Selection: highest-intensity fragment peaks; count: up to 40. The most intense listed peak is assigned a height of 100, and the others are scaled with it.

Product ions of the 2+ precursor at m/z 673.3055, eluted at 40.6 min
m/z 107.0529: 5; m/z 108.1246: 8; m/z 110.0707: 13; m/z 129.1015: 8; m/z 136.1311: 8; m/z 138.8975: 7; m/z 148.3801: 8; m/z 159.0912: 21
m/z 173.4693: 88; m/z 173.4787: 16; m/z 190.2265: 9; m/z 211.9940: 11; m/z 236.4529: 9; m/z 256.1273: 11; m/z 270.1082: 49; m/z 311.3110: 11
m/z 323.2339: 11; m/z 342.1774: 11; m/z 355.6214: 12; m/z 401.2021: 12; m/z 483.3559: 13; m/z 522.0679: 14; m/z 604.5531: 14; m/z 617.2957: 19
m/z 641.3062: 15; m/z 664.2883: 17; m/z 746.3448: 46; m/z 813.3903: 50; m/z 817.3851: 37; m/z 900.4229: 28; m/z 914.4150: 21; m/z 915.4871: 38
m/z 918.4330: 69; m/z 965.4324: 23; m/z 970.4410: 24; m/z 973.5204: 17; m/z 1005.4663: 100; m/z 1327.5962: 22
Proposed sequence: DGPASTAFQEHVS (confident)
Modifications: none; Chemical formula: C57H84N16O22; Mass error: +1.4 ppm; Explained intensity: 41%; Backbone bonds with an ion: 6 of 12; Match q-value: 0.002; From protein: Lanosterol synthase (LSS, P48449); Protein positions: 351-363; Organism: Homo sapiens; Observed mass: 1344.596 Da
Labelled peaks:
ion	m/z
immonium H	110.0707
int PAS	256.1273
b3	270.1082
y3	342.1774
y6	746.3448
y7	817.3851
y8-H2O	900.4229
y8	918.4330
y9	1005.4663

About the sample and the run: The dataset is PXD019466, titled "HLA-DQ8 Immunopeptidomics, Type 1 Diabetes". Sample organism: Homo sapiens. Peptides presented by HLA-DQ8 were immunopurified from one EBV-transformed B lymphoblastoid cell line to identify linear, spliced and modified peptides. The design is a single sample split into HPLC fractions, with no comparison between conditions. Cells lysed, HLA-DQ purified with anti-DQ antibody (SPV-L3), peptides eluted with acetic acid, RP-HPLC fractionated, concatenated fractions analysed by nanoLC on Orbitrap Fusion, data-dependent acquisition. Sample preparation did not include digestion with a protease. Acquired on Orbitrap Fusion.